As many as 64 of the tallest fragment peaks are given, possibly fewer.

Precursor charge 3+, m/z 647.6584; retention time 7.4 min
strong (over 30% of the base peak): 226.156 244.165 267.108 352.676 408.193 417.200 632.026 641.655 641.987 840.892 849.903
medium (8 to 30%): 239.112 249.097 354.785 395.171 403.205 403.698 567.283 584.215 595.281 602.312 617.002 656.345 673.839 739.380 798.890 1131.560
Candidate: HEQK[Lactyl]HTLQQHQETPK
Probability: 75%
Could also be: n/a
Marked peaks: 244.17: y2 | 602.31: y5 | 739.38: y6 | 673.84: y11++ | 267.11: b2 | 395.17: b3 | 595.28: b4 | 417.20: b6++ | 798.89: b12++ | 226.16: y2-H2O | 249.10: b2-H2O | 408.19: b6-H2O++ | 840.89: b13-NH3++ | 239.11: a2 | 641.66: prec-H2O+++ | 641.99: prec-NH3+++

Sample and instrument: The origin of the sample is Homo sapiens. The study asks whether the sirtuins SIRT1 and SIRT3 remove lysine lactylation (Kla) and which proteins they target. Proteins from wild-type, SIRT1 knockout and SIRT3 knockout HepG2 cells were digested, and lactylated or acetylated peptides were enriched with pan-specific antibodies and quantified. Peptides were generated by digestion with trypsin. Fragment spectra were generated by HCD and measured on Q Exactive HF.